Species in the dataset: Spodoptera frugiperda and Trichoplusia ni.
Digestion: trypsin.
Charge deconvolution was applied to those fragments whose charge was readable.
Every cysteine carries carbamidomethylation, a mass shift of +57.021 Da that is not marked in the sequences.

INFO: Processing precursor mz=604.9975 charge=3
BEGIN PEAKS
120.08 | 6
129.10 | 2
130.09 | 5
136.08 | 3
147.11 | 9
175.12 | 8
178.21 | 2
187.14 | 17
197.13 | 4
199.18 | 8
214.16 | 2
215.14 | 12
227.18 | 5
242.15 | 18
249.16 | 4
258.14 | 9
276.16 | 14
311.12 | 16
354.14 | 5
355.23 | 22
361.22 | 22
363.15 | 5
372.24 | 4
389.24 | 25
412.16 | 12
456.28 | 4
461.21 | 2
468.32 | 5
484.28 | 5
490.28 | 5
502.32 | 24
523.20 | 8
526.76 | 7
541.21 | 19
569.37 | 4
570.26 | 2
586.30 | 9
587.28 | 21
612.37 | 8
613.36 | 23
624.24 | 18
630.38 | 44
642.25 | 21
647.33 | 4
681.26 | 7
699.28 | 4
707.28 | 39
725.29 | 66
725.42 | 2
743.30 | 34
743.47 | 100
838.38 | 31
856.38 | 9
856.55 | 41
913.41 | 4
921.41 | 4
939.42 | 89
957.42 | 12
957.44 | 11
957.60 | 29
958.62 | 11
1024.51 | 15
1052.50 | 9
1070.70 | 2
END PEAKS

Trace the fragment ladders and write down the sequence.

Precursor: m/z 604.9975; charge: 3+; neutral mass: 1811.971 Da.

y series, C-terminal end first, starting from the mass of water plus a proton (19.018):
y1 147.11: +128.09 = K
y2 276.16: +129.05 = E
y3 389.24: +113.08 = L/I
y4 502.32: +113.08 = L/I
y5 630.38: +128.06 = Q
y6 743.47: +113.09 = L/I
y7 856.55: +113.08 = L/I
y8 957.60: +101.05 = T
MH+ exceeds the last y ion by 855.38, corresponding to residues left unassigned

b series, reading in from the N-terminus, initial value a proton (1.007):
b2 311.12: +310.11 = a gap that could be F + Y, or M(+15.99) + Y
b3 412.16: +101.04 = T
b4 541.21: +129.05 = E
b5 642.25: +101.04 = T
b6 743.30: +101.05 = T
b7 856.38: +113.08 = L/I
b8 957.44: +101.06 = T

These singly charged ions give only part of the sequence: {310.11}TETTLTLLQLLEK. I and L are not distinguished.

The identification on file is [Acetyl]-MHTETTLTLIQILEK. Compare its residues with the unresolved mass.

The gap of 310.11 is [Acetyl]-MH, calculated 310.110.
Peptide mass: 1811.970 Da (calculated).

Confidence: 0.99
Interpreted peaks:
- 129.10: y1-H2O
- 130.09: y1-NH3
- 147.11: y1
- 187.14: int. TL-CO
- 197.13: int. TL-H2O
- 199.18: int. LI-CO
- 214.16: int. IQ-CO
- 215.14: int. TL
- 227.18: int. LI
- 242.15: int. IQ
- 258.14: y2-H2O
- 276.16: y2
- 311.12: b2
- 355.23: int. LIQ
- 363.15: b6-H2O^2
- 372.24: y6^2
- 389.24: y3
- 412.16: b3
- 456.28: int. TLIQ
- 468.32: int. LIQI
- 484.28: int. QILE
- 502.32: y4
- 523.20: b4-H2O
- 526.76: b9-H2O^2
- 541.21: b4
- 612.37: y5-H2O
- 613.36: y5-NH3
- 624.24: b5-H2O
- 630.38: y5
- 642.25: b5
- 647.33: b11-H2O^2
- 725.29: b6-H2O
- 743.30: b6
- 743.47: y6
- 838.38: b7-H2O
- 856.38: b7
- 856.55: y7
- 939.42: b8-H2O
- 957.44: b8
- 957.60: y8